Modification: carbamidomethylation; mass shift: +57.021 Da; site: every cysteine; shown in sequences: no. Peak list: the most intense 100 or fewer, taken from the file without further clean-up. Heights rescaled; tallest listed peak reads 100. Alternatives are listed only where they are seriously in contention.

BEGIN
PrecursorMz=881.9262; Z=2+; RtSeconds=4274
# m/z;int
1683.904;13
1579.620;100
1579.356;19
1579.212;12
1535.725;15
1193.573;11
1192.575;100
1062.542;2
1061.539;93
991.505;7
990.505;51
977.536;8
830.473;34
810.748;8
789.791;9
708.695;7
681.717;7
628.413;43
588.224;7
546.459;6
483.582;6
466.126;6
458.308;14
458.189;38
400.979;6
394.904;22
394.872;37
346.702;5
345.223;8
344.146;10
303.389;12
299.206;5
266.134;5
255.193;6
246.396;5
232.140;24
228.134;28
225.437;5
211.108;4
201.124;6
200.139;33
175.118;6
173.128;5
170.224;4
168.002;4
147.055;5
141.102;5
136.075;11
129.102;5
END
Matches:
#1 NLDDIMACSDGIIIGR, probability 99%
Modifications: only the fixed ones
Monoisotopic mass: 1761.8390 Da
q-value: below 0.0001
Stretches of unproven order: N1-L2, S9-D10, G11-I12
Peak annotations: {"175.118": "y1", "200.139": "a2", "211.108": "b2-NH3", "228.134": "b2", "232.140": "y2", "344.146": "int(LDD)", "345.223": "y3", "458.189": "b4", "458.308": "y4", "628.413": "y6", "830.473": "y8", "990.505": "y9", "991.505": "y9 13C", "1061.539": "y10", "1062.542": "y10 13C", "1192.575": "y11", "1193.573": "y11 13C", "1535.725": "y14"}

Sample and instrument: Source species: Schistosoma mansoni. Recorded for this sample: material: esophageal fragment of adult worm; time: adult, 45 days after mouse infection. Proteins were subjected to digestion with trypsin. Which instrument? Q Exactive HF.